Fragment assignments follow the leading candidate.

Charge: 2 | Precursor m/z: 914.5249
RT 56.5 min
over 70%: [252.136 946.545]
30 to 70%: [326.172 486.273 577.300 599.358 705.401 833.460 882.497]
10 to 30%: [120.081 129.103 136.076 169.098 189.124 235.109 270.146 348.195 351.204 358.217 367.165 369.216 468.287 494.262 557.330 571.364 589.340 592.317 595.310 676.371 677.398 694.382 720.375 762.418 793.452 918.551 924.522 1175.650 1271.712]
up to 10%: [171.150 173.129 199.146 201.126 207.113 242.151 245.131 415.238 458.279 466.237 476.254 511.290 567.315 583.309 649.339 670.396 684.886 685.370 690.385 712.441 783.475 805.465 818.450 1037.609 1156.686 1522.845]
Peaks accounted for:
189.124	y2
557.330	y6
882.497	y9
235.109	b2
348.195	b3
592.317	b5
705.401	b6
762.418	b7
833.460	b8
946.545	b9
1156.686	b11
1271.712	b12
1522.845	b15-H2O
207.113	a2
805.465	a8
918.551	a9
242.151	internal LGA
252.136	internal PAT-H2O
270.146	internal PAT
326.172	internal PLD
358.217	internal LPF
369.216	internal PATV
415.238	internal PFLG
468.287	internal PATVV
486.273	internal PFLGA
494.262	internal PLDPA
595.310	internal PLDPAT
599.358	internal PFLGAI
120.081	imm(F)
136.076	imm(Y)
Plausible peptides:
1) YALPFLGAIPLDPATVVA: 0.99
PTMs: none | Elemental formula: C89H138N18O23 | Monoisotopic mass: 1827.0182 Da | Cleavages seen: 10 of 17 | Observed mass: 1827.035 Da | Cleavage: one end was not made by the enzyme | Order not shown by the fragments: Y1-A2, P4-F5, P10-L11, P13-V16, V17-A18

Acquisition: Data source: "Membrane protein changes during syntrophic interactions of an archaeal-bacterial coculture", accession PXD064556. Organisms in this study: Nitratidesulfovibrio vulgaris str. Hildenborough and Methanococcus maripaludis S2. Sample conditions: material: whole cells; medium: CCMA medium, anaerobic, 37 °C; time: stationary phase. Protein cleavage by trypsin. For these measurements the instrument was Orbitrap Exploris 480 and fragmentation was done by HCD.